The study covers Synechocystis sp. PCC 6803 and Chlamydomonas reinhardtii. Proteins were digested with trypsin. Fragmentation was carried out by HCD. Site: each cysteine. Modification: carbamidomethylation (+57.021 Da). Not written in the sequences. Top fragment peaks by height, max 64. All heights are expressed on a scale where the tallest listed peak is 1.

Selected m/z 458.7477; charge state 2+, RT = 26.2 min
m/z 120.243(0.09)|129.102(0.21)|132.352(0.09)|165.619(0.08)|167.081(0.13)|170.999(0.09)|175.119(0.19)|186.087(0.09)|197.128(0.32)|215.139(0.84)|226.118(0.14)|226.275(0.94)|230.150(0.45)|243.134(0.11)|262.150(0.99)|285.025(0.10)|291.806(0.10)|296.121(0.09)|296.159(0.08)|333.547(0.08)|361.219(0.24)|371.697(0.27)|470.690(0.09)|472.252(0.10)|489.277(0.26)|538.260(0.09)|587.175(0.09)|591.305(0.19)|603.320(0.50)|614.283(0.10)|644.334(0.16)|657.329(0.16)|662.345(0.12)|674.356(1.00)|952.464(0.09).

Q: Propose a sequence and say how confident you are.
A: ELANQVSR (99%)

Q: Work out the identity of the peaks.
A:
175.119 y1
186.087 int(AN)
215.139 a2
243.134 b2
262.150 y2
296.159 b3-H2O
361.219 y3
472.252 y4-NH3
489.277 y4
538.260 b5-H2O
603.320 y5
657.329 y6-NH3
674.356 y6

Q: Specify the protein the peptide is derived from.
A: RNA helicase (CHLRE_17g727700v5, A0A2K3CQR4, Chlamydomonas reinhardtii), residues 168 to 175.